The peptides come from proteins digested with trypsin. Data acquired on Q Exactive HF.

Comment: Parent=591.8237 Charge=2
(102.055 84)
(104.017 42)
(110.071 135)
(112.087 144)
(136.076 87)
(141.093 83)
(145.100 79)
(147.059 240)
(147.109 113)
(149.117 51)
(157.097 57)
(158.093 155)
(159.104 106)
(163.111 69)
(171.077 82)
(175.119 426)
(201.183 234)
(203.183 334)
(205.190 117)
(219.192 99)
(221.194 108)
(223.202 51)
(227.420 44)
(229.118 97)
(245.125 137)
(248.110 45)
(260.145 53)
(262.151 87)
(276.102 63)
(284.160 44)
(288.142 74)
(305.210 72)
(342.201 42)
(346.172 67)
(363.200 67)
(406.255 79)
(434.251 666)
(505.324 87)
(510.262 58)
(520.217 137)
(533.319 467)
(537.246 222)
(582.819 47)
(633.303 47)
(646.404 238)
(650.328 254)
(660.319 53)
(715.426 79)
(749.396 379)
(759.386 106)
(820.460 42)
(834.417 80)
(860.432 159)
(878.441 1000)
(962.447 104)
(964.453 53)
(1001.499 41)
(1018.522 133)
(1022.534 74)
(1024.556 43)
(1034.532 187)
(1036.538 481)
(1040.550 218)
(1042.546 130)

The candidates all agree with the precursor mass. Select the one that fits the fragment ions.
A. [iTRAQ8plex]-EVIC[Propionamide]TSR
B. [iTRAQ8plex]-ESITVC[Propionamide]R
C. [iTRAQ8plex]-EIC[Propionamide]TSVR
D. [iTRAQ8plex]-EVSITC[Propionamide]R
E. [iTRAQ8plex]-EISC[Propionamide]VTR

Candidate A, [iTRAQ8plex]-EVIC[Propionamide]TSR. How many b and y ions match? 10 for A, 3 for B, 3 for C, 5 for D and 3 for E.

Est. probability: 90%
Annotation:
175.119,y1
262.151,y2
363.200,y3
537.246,y4
650.328,y5
749.396,y6
434.251,b1
533.319,b2
646.404,b3
820.460,b4
158.093,y1-NH3
245.125,y2-NH3
346.172,y3-NH3
520.217,y4-NH3
633.303,y5-NH3
406.255,a1
505.324,a2
582.819,prec-H2O 2+
102.055,Imm-E
112.087,Imm-R-NH3
305.210,cleaved tag